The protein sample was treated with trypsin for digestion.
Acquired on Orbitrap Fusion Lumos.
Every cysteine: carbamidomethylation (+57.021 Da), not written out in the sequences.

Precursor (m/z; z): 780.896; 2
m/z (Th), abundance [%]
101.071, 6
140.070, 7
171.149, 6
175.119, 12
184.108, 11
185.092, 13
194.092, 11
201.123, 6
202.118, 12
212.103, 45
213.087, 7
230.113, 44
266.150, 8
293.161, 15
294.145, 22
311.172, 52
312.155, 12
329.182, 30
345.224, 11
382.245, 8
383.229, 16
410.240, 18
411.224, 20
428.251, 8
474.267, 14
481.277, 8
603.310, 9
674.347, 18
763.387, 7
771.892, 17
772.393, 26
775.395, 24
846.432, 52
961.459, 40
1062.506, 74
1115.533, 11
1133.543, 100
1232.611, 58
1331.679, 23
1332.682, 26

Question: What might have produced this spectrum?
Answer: QTVVATDATAEEVAR
Match probability: 99%

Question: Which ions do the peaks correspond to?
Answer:
m/z 175.119: y1
m/z 345.224: y3
m/z 474.267: y4
m/z 603.310: y5
m/z 674.347: y6
m/z 775.395: y7
m/z 846.432: y8
m/z 961.459: y9
m/z 1062.506: y10
m/z 1133.543: y11
m/z 1232.611: y12
m/z 1331.679: y13
m/z 230.113: b2
m/z 329.182: b3
m/z 428.251: b4
m/z 1115.533: y11-H2O
m/z 212.103: b2-H2O
m/z 213.087: b2-NH3
m/z 311.172: b3-H2O
m/z 312.155: b3-NH3
m/z 410.240: b4-H2O
m/z 411.224: b4-NH3
m/z 481.277: b5-H2O
m/z 101.071: a1
m/z 202.118: a2
m/z 771.892: precursor-H2O++
m/z 201.123: int(TV)
m/z 772.393: precursor-H2O++ M+1
m/z 1332.682: y13 M+1

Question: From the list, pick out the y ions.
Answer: y1, y3, y4, y5, y6, y7, y8, y9, y10, y11, y12 and y13.

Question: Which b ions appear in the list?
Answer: b2, b3 and b4.